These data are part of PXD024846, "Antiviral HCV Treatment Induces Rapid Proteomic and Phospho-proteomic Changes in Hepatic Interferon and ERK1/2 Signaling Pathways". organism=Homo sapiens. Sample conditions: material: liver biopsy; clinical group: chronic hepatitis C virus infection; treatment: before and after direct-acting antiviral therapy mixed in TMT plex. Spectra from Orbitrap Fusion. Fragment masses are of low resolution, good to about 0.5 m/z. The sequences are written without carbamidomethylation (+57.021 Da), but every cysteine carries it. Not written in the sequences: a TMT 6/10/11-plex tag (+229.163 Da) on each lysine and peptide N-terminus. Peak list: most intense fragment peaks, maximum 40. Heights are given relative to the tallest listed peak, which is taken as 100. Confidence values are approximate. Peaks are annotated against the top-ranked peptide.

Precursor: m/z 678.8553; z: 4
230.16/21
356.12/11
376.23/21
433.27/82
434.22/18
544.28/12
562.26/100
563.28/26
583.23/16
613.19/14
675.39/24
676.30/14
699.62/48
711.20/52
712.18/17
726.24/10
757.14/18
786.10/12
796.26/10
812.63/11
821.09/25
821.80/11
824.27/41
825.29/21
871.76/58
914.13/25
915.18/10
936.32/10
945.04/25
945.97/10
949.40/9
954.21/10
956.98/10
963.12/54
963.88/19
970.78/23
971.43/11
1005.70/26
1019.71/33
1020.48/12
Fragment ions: 356.12 -> b2-H3PO4+ or b4++, 376.23 -> y1+, 433.27 -> y2+, 434.22 -> y2+ 13C, 544.28 -> y3-H2O+, 562.26 -> y3+, 563.28 -> y3+ 13C, 583.23 -> b3+, 613.19 -> b4-H3PO4+, 675.39 -> y4+, 699.62 -> y10++, 711.20 -> b4+, 712.18 -> b4+ 13C, 757.14 -> y11++, 786.10 -> b11++, 821.09 -> y12++, 824.27 -> b5+, 825.29 -> b5+ 13C, 871.76 -> y13++, 914.13 -> b14-H3PO4++, 945.04 -> y14++, 963.12 -> b14++, 970.78 -> b15-H3PO4++, 971.43 -> b6+, 1019.71 -> b15++
Interpretation: S(ph)GEQIFTQDVRPEQLLEGK 99%
Molecular formula: C110[13C]8H193N28[15N]2O40P; Explained intensity: 80%; Protein match: Caskin-2 (CASKIN2, Q8WXE0); Observed mass: 2711.392 Da; Residues the ladder does not order: S1-E3, V10-R11, P12-Q14